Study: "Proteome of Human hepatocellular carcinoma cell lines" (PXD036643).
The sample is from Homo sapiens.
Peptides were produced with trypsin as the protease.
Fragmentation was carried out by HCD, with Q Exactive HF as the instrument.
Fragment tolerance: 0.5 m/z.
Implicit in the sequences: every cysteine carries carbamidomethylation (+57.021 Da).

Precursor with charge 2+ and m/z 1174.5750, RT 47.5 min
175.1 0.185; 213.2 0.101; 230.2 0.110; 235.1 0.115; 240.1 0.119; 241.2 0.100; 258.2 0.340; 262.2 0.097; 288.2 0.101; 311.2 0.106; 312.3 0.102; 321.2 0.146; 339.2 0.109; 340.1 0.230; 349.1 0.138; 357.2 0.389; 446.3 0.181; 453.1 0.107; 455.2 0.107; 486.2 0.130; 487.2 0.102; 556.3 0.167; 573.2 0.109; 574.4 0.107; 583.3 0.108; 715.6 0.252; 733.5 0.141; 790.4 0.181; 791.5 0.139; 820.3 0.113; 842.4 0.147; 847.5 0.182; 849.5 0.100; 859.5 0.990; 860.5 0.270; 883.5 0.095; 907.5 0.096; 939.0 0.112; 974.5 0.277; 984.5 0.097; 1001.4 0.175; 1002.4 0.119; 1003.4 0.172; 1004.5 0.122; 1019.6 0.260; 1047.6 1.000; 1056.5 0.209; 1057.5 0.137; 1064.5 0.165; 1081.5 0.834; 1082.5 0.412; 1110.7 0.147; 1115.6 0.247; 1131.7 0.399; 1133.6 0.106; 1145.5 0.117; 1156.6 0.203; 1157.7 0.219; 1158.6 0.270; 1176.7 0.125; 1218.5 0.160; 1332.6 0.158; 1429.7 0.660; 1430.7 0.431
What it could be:
1) QEVFSLSQPGGHPHNWTAISR (99%)
PTMs: none; Theoretical neutral mass: 2347.1458 Da; Mass error: -4.4 ppm; Intensity explained: 44%; Bonds covered: 14 of 20; Protein: Nucleoporin NDC1 (NDC1, Q9BTX1); Protein positions: 347-367; Taxon: Homo sapiens; Observed mass: 2347.135 Da
Identified fragments: 175.1 -> y1; 262.2 -> y2; 446.3 -> y4; 733.5 -> y6; 847.5 -> y7; 984.5 -> y8; 1081.5 -> y9; 1218.5 -> y10; 1332.6 -> y12; 1429.7 -> y13; 715.6 -> y13(2+); 1110.7 -> y20(2+); 258.2 -> b2; 357.2 -> b3; 791.5 -> b7; 1064.5 -> y9-NH3; 240.1 -> b2-H2O; 339.2 -> b3-H2O; 340.1 -> b3-NH3; 486.2 -> b4-H2O; 1056.5 -> b10-NH3; 230.2 -> a2; 1057.5 -> b10-NH3 13C; 1082.5 -> y9 13C; 1430.7 -> y13 13C